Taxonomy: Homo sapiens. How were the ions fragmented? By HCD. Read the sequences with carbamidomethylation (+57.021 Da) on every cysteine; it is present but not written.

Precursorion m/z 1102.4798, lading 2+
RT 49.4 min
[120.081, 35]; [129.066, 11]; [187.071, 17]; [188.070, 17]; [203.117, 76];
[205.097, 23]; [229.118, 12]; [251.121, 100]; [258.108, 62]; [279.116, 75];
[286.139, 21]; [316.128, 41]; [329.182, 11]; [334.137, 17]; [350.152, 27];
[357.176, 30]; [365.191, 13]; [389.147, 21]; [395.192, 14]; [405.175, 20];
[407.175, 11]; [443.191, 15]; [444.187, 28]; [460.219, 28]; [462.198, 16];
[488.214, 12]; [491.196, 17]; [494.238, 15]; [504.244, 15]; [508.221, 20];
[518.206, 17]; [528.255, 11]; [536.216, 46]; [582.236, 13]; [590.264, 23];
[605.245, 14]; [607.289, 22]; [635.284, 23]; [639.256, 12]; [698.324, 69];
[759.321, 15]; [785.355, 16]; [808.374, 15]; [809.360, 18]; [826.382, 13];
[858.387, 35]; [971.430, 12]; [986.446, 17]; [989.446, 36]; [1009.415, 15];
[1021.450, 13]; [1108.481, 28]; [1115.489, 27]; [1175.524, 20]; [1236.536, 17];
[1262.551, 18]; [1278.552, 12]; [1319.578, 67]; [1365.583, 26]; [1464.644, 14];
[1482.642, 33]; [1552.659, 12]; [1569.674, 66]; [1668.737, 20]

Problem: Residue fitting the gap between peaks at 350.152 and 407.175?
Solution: The match is glycine (G): gap 57.023, residue mass 57.021.

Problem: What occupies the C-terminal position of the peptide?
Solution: The residue is tryptophan (W).

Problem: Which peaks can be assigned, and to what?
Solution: 120.081 -> Imm-F | 129.066 -> internal-AG | 187.071 -> internal-GE | 205.097 -> y1 | 229.118 -> internal-EV | 251.121 -> a2 | 258.108 -> internal-QE | 279.116 -> b2 | 286.139 -> internal-GEV | 316.128 -> y2-H2O | 334.137 -> y2 | 350.152 -> b3 | 357.176 -> internal-VQE | 365.191 -> internal-QHV | 389.147 -> internal-MAGE | 407.175 -> b4 | 444.187 -> y3-H2O | 462.198 -> y3 | 494.238 -> internal-HVQE | 508.221 -> a5 | 518.206 -> b5-H2O | 528.255 -> internal-YQHV | 536.216 -> b5 | 607.289 -> a6 | 635.284 -> b6 | 698.324 -> y5 | 808.374 -> y6-H2O | 809.360 -> y6-NH3 | 826.382 -> y6 | 971.430 -> y7-H2O | 989.446 -> y7 | 1175.524 -> y8 | 1262.551 -> y9 | 1319.578 -> y10 | 1482.642 -> y11 | 1552.659 -> y12-NH3 | 1569.674 -> y12 | 1668.737 -> y13

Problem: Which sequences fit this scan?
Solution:
* FMAGEVSYGSWYQHVQEW	0.99

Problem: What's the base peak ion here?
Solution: Peak at m/z 251.121, assigned a2: the first 2 residues (FM), charge 1+, minus CO.

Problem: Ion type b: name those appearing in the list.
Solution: b2, b3, b4, b5 and b6.

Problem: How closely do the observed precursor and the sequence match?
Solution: The mass error is -0.9 ppm, as the calculated m/z is 1102.4807.

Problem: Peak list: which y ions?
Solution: y1, y2, y3, y5, y6, y7, y8, y9, y10, y11, y12 and y13.